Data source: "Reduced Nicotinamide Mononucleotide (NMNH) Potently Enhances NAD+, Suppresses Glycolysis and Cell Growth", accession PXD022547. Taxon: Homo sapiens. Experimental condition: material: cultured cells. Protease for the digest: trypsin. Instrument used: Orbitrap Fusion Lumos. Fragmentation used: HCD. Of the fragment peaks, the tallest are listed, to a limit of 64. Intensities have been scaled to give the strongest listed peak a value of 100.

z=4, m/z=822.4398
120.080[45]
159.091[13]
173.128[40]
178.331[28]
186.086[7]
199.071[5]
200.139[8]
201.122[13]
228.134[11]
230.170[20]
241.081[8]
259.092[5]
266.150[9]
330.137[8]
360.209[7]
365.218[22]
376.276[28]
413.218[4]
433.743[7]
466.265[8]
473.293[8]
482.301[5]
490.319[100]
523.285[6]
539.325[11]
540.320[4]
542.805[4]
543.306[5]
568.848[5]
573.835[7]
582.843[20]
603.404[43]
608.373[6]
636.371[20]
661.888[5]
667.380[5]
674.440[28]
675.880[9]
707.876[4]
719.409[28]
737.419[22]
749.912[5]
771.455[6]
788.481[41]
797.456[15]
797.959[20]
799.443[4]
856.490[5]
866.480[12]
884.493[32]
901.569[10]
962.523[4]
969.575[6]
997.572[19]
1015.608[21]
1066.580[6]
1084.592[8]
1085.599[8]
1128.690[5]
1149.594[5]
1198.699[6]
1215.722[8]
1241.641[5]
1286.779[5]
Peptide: TVPPAVTGITFLSGGQSEEEASINLNAINK[+229.1629]
Chance of being right: 90%
Other candidates: n/a
Theoretical neutral mass: 3285.7295 Da | Matched intensity: 60% | Protein: Fructose-bisphosphate aldolase A (ALDOA, P04075) | Residues: 260-289 | Precursor neutral mass: 3285.730 Da | Residues whose order the peaks leave open: T1-V2, P3-A5, V6-F11, L12-E20
Peak labels: 376.276 is y1+, 490.319 is y2+, 603.404 is y3+, 674.440 is y4+, 788.481 is y5+, 901.569 is y6+, 1015.608 is y7+, 1128.690 is y8+, 1215.722 is y9+, 608.373 is y9++, 1286.779 is y10+, 201.122 is b2+, 466.265 is b5+, 1084.592 is b11+, 473.293 is y2-NH3+, 771.455 is y5-NH3+, 1198.699 is y9-NH3+, 1066.580 is b11-H2O+, 173.128 is a2+, 186.086 is int GQ, 200.139 is int IN-CO, 228.134 is int IN, 241.081 is int EE-H2O, 259.092 is int EE, 266.150 is int PPA, 365.218 is int VPPA, 523.285 is int PPAVTG, 120.080 is F immonium, 230.170 is cleaved tag, 1085.599 is b11+ isotope